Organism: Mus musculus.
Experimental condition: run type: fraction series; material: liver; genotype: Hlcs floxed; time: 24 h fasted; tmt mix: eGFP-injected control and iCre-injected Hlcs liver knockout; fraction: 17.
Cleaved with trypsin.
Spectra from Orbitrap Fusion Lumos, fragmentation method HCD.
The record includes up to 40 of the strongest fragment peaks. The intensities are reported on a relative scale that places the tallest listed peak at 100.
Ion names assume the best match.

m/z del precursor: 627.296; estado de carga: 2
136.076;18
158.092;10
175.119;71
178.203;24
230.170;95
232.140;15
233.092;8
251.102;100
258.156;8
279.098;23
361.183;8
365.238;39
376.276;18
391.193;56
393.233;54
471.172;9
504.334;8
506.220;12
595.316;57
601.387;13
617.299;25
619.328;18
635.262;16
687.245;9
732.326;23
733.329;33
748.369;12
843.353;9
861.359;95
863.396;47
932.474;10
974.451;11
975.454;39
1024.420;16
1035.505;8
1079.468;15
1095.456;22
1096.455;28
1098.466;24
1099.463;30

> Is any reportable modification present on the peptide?
Yes, this peptide has a TMT 6/10/11-plex tag on the N-terminus.

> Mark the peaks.
136.076,imm(Y)
158.092,y1-NH3
175.119,y1
230.170,cleaved tag
365.238,a1
391.193,y3
393.233,b1
471.172,internal-PEED
506.220,y4
619.328,b3
635.262,y5
687.245,internal-PEEDTD
748.369,b4
843.353,y7-H2O
861.359,y7
863.396,b5
1079.468,b7

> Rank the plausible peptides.
(+229.16)-YPEEDTDR
Confidence: almost certain, 99%
Runners-up: -